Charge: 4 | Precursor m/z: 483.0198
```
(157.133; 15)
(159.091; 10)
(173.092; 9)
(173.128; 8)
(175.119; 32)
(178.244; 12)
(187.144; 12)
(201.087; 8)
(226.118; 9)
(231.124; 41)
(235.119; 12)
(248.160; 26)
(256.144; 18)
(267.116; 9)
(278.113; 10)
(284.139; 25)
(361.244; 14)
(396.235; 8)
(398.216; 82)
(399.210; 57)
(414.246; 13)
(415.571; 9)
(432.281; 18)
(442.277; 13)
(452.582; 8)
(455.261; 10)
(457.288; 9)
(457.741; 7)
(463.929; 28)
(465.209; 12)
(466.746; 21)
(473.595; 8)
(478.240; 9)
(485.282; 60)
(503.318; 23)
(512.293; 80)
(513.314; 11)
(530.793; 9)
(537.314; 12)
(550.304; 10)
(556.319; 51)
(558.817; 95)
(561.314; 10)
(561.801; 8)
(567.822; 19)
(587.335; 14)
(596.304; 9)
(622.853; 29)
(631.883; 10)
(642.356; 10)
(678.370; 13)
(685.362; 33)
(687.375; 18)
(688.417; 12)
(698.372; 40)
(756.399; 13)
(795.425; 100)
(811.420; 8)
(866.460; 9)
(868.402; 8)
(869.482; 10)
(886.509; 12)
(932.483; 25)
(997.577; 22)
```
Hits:
#1 (carb)-RITAAEALKHPWISHR (0.70)
#2 other (0.30)
Observed mass: 1928.050 Da
Fragment matches:
ion	m/z
y1+	175.119
y3+	399.210
y4+	512.293
y5+	698.372
y6+	795.425
y6++	398.216
y7+	932.483
y7++	466.746
y8++	530.793
y9++	587.335
y10++	622.853
y10+++	415.571
y11++	687.375
b3+	414.246
b4+	485.282
b5+	556.319
b6+	685.362
b7+	756.399
b8+	869.482
b9+	997.577
b10++	567.822
y7-H2O++	457.741
y11-H2O++	678.370
b3-H2O+	396.235
b10-H2O++	558.817
a4+	457.288
TA internal	173.092
AE internal	201.087
HP internal	235.119
PW-CO internal	256.144
PW internal	284.139
Imm-W	159.091

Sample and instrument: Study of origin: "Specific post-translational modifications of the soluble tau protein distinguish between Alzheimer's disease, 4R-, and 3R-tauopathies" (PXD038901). organism=Homo sapiens. Recorded for this sample: material: post mortem brain cortex. Digestion enzyme: trypsin. For these measurements the instrument was Orbitrap Fusion Lumos and fragmentation was done by HCD.